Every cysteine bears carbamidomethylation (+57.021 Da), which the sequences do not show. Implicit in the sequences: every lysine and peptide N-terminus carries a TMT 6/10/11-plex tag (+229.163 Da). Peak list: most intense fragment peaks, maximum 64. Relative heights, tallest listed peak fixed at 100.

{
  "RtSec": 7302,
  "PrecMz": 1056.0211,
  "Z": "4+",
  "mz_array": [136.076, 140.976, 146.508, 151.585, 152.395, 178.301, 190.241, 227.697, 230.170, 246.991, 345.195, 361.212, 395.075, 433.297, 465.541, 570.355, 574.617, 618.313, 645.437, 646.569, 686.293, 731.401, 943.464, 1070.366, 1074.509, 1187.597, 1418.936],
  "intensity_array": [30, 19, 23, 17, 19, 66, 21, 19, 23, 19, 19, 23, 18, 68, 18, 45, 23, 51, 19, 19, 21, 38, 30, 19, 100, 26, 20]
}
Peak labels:
- 1074.509: b7
- 433.297: y2
- 618.313: b3
- 570.355: y3
- 731.401: b4
- 943.464: y6
- 136.076: Imm-Y
- 1187.597: b8
- 230.170: intact tag
- 361.212: b1
Candidates, best first:
* MQELNNDINLQQTVIYQASQALNCCVDEEHGK (0.90)
Formula: C171[13C]8H288N48[15N]2O61S3; Monoisotopic mass: 4220.0342 Da; Backbone bonds with an ion: 8 of 31; Protein: Anillin (Anln, Q8K298); Position in protein: 715-746; Organism: Mus musculus

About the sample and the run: Sample from Mus musculus. Recorded for this sample: material: spinal cord, Triton X-100 insoluble fraction; extract: 0.5% Triton X-100 insoluble fraction. The proteins had been digested by trypsin. The peptides were measured on Orbitrap Fusion Lumos.